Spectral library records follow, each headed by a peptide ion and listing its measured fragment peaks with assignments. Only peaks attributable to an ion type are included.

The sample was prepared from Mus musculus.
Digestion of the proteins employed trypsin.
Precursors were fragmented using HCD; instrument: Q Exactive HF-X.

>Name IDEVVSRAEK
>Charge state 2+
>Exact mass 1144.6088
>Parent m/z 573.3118
(1032.530;27) = y9
(1014.524;3) = y9-H2O
(999.515;8) = b9
(971.510;2) = a9
(917.504;24) = y8
(899.501;4) = y8-H2O
(870.464;3) = b8
(799.435;3) = b7
(788.464;25) = y7
(689.394;59) = y6
(672.373;4) = y6-NH3
(671.382;4) = y6-H2O
(590.325;30) = y5
(516.770;26) = y9++
(459.256;25) = y8++
(457.229;9) = b4
(450.251;14) = y8-H2O++
(358.161;44) = b3
(344.145;10) = internal DEV
(245.077;14) = internal DE
(229.118;66) = b2
(201.123;34) = a2
(201.088;13) = internal AE
(147.113;51) = y1
(130.086;22) = y1-NH3
(129.102;62) = y1-H2O
(86.097;100) = imm(L/I)
(84.081;34) = imm(K-NH3)
(84.045;5) = imm(E-H2O)
END
Chance of being right: 99%

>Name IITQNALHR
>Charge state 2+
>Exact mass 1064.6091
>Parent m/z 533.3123
(952.541;6) = y8
(839.447;80) = y7
(822.427;7) = y7-NH3
(738.402;17) = y6
(721.375;3) = y6-NH3
(610.342;27) = y5
(496.299;10) = y4
(476.771;10) = y8++
(420.227;23) = y7++
(361.193;5) = y6-NH3++
(312.177;12) = y2
(230.114;12) = internal TQ
(227.176;29) = b2
(199.181;90) = a2
(175.119;74) = y1
(110.072;17) = imm(H)
(87.056;5) = imm(N)
(86.097;100) = imm(L/I)
(84.045;11) = imm(Q-NH3)
(74.061;8) = imm(T)
END
Chance of being right: 99%

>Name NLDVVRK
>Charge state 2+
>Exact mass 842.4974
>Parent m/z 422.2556
(729.464;5) = y6
(616.378;62) = y5
(598.366;5) = y5-H2O
(501.352;19) = y4
(365.236;9) = y6++
(343.160;6) = b3
(228.134;18) = b2
(200.139;100) = a2
(147.113;18) = y1
(129.102;38) = y1-H2O
(88.040;20) = imm(D)
(87.056;12) = a1
(86.097;94) = imm(L/I)
(84.081;34) = imm(K-NH3)
(72.082;23) = imm(V)
END
Chance of being right: 95%